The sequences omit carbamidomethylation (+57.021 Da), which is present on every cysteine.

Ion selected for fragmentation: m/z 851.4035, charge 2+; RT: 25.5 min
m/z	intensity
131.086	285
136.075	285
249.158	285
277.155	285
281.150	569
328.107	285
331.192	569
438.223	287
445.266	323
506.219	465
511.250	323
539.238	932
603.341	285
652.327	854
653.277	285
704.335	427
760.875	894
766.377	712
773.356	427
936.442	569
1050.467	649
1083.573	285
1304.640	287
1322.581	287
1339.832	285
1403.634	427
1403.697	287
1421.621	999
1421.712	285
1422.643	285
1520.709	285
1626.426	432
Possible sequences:
1. LYDFINPDDQTVVY - 90%
Modified residues: none | Formula: C79H112N16O26 | Monoisotopic mass: 1700.7934 Da | Error: -0.5 ppm | Backbone bonds with an ion: 6 of 13 | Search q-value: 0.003 | Measured neutral mass: 1700.792 Da | Stretches of unproven order: L1-Y2, D3-I5, P7-T11
Peak identities:
136.075,Y immonium
249.158,a2
277.155,b2
281.150,y2
652.327,b5
766.377,b6
936.442,y8
1050.467,y9
1322.581,b11
1403.634,b12-H2O
1520.709,b13

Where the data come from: The sample: organism: Mycobacterium bovis BCG; medium: Sauton medium; extract: SDS-PAGE gel band, in-gel trypsin digest. Peptides were produced with trypsin as the protease. MS used: TripleTOF 5600.